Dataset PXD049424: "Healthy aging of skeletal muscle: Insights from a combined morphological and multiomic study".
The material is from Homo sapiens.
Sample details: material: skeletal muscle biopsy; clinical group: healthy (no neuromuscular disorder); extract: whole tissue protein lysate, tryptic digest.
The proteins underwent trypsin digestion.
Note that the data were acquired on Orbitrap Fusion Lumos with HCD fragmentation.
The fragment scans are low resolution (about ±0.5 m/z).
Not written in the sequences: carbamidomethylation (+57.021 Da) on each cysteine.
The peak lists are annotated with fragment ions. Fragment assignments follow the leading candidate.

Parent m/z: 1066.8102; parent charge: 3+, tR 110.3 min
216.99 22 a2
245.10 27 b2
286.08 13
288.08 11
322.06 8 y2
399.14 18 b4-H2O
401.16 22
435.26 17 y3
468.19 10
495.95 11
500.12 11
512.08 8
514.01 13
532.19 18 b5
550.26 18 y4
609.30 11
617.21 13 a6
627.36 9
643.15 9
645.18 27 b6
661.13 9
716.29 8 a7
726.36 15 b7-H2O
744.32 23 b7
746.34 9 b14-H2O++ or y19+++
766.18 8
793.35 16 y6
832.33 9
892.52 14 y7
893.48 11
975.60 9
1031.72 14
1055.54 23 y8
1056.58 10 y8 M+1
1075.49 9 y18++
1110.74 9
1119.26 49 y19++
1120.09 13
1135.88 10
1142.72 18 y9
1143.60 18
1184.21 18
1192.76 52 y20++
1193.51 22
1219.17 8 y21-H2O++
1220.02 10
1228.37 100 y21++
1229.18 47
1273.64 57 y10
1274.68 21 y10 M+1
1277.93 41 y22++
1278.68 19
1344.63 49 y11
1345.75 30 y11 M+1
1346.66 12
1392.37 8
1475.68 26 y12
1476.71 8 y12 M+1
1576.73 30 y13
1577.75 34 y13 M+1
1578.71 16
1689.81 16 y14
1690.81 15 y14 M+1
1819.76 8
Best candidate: DEDGDLVAFSSDEELTMAMSYVKDDIFR - almost certain
Modifications: none
Calculated mass: 3197.4057 Da
Mass error: +1.0 ppm
Explained intensity: 68%
Bond coverage: 19 of 27
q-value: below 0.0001
Source protein: Sequestosome-1 (SQSTM1, Q13501)
Location: 69-96
Residues whose order the peaks leave open: D1-E2, D3-D5, S11-E14, K23-D24, F27-R28